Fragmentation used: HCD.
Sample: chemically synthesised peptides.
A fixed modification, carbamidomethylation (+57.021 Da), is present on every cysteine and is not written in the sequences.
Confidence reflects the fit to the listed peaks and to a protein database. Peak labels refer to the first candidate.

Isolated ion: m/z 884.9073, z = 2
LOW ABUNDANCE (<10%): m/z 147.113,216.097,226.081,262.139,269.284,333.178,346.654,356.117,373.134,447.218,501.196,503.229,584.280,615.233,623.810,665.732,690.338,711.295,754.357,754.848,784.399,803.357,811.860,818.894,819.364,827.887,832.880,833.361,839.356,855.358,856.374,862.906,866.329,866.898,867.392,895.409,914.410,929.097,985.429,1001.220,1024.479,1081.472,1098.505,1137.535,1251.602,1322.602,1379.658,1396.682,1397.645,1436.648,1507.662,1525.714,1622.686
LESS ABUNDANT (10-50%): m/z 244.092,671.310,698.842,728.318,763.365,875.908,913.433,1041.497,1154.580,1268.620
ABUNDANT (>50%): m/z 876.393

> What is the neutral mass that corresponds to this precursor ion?
The calculation (m/z − 1.00728) × 2 returns 1767.800 Da.

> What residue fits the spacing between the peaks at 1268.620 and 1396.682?
The observed gap, 128.062, agrees with the residue mass of glutamine (Q), 128.059.

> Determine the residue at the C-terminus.
Lysine (K).

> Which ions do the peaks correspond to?
147.113 → y1 +K
262.139 → y2 +D
333.178 → y3 +A
447.218 → y4 +N
584.280 → y5 +H
671.310 → y6 +S
784.399 → y7 +L
913.433 → y8 +E
1041.497 → y9 +Q
1154.580 → y10 +L
1268.620 → y11 +N
1396.682 → y12 +Q
698.842 → y12^2+
1525.714 → y13 +E
763.365 → y13^2+
827.887 → y14^2+ +E
244.092 → b2 +NE
373.134 → b3 +E
501.196 → b4 +Q
615.233 → b5 +N
728.318 → b6 +L
856.374 → b7 +Q
985.429 → b8 +E
1098.505 → b9 +L
1322.602 → b11 +SH
1436.648 → b12 +N
1507.662 → b13 +A
1622.686 → b14 +D
811.860 → b14^2+
1024.479 → y9-NH3
1137.535 → y10-NH3
1251.602 → y11-NH3
1379.658 → y12-NH3
690.338 → y12-NH3^2+
754.848 → y13-NH3^2+
818.894 → y14-H2O^2+
819.364 → y14-NH3^2+
226.081 → b2-H2O
711.295 → b6-NH3
839.356 → b7-NH3
1081.472 → b9-NH3
803.357 → b14-NH3^2+
216.097 → a2
875.908 → precursor-H2O^2+
876.393 → precursor-NH3^2+

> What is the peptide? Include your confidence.
NEEQNLQELSHNADK
Confidence in the match: firm
Next best: none found

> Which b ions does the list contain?
b2, b3, b4, b5, b6, b7, b8, b9, b11, b12, b13 and b14.

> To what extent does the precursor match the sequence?
m/z (calc) = 884.9085; error = -1.3 ppm.

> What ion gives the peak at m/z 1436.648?
At m/z 1436.648 the ion is b12, which denotes the first 12 residues (NEEQNLQELSHN), charge 1+.

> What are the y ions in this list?
y1, y2, y3, y4, y5, y6, y7, y8, y9, y10, y11, y12, y13 and y14.